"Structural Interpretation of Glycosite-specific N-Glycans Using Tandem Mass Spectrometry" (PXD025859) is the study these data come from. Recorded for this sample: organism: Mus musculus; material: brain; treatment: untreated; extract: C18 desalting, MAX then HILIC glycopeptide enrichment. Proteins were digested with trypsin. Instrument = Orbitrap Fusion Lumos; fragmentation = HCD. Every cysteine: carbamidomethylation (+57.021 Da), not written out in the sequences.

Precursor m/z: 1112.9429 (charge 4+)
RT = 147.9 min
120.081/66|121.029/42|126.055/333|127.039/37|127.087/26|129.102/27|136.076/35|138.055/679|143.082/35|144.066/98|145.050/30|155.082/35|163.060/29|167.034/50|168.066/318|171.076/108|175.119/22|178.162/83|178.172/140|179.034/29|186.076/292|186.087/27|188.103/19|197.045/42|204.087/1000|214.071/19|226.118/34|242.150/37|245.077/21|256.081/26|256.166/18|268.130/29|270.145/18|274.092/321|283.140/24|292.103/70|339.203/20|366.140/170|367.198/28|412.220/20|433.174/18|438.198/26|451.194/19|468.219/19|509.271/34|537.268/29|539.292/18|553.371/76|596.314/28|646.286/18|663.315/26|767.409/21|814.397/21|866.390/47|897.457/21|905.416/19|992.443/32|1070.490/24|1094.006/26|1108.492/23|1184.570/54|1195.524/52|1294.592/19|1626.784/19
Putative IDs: not identified